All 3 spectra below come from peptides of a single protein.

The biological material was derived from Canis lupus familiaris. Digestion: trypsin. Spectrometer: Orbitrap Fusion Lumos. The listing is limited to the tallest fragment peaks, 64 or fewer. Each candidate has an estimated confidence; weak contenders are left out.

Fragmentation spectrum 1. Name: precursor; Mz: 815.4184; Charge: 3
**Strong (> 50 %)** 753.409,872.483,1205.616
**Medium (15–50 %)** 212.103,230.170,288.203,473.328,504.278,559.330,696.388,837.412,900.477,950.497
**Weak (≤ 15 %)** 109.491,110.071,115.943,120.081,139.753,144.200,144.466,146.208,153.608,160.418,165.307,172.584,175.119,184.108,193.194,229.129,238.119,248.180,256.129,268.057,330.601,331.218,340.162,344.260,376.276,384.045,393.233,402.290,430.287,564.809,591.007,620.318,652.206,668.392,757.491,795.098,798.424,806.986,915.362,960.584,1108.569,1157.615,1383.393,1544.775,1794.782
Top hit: (+229.16)-TVEHGFPNQPSALAFDSELR [near certain]
Matched peaks: 175.119: y1; 288.203: y2; 504.278: y4; 837.412: y7; 950.497: y8; 1108.569: y10; 1205.616: y11; 1544.775: y14; 331.218: b1; 430.287: b2; 559.330: b3; 696.388: b4; 753.409: b5; 900.477: b6; 620.318: b9++; 402.290: a2; 668.392: a4; 872.483: a6; 184.108: int. PN-CO; 212.103: int. PN; 238.119: int. PSA-H2O; 256.129: int. PSA; 340.162: int. PNQ; 110.071: H immonium; 120.081: F immonium; 230.170: tag ion

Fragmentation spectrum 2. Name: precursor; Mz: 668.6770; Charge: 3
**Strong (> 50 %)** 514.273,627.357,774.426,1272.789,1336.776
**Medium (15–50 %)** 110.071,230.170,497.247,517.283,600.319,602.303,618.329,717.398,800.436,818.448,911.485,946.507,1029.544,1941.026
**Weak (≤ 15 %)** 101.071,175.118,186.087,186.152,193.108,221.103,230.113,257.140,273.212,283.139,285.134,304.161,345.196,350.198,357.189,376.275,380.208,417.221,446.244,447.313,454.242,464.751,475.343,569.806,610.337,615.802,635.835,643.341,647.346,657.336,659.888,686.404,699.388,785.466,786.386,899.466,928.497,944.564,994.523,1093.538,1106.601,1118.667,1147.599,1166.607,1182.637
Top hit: (+229.16)-DTATVTQM(+15.99)HFLPGQGR [near certain]
Matched peaks: 175.118: y1; 417.221: y4; 514.273: y5; 627.357: y6; 774.426: y7; 911.485: y8; 345.196: b1; 446.244: b2; 517.283: b3; 618.329: b4; 717.398: b5; 818.448: b6; 946.507: b7; 1093.538: b8; 615.802: b9++; 497.247: y5-NH3; 610.337: y6-NH3; 994.523: y9-CH4SO; 600.319: b4-H2O; 699.388: b5-H2O; 800.436: b6-H2O; 928.497: b7-H2O; 1029.544: b8-CH4SO; 1166.607: b9-CH4SO; 647.346: precursor-CH4SO+++; 186.087: int. GQ; 230.113: int. TQ; 257.140: int. HF-CO; 283.139: int. PGQ; 285.134: int. HF; 101.071: Q immonium; 110.071: H immonium; 230.170: tag ion

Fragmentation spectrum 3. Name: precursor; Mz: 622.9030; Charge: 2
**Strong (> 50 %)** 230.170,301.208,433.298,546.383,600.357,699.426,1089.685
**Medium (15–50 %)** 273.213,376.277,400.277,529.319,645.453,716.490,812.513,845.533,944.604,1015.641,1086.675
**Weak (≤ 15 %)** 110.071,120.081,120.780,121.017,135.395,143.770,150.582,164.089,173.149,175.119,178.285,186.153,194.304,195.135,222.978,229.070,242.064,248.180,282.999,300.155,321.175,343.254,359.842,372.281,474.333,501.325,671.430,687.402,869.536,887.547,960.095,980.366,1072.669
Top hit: (+229.16)-AVEAVLGK(+229.16) [near certain]
Matched peaks: 376.277: y1; 433.298: y2; 546.383: y3; 645.453: y4; 716.490: y5; 845.533: y6; 944.604: y7; 301.208: b1; 400.277: b2; 529.319: b3; 600.357: b4; 699.426: b5; 812.513: b6; 869.536: b7; 273.213: a1; 372.281: a2; 501.325: a3; 671.430: a5; 300.155: int. VEA; 230.170: tag ion

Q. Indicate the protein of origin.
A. LLGL scribble cell polarity complex component 1 (LLGL1, A0A8C0PVY4).

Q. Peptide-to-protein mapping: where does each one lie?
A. TVEHGFPNQPSALAFDSELR (123-142), DTATVTQMHFLPGQGR (169-184), AVEAVLGK (868-875).

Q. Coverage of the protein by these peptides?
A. 4% of the sequence (44 out of 1201 residues).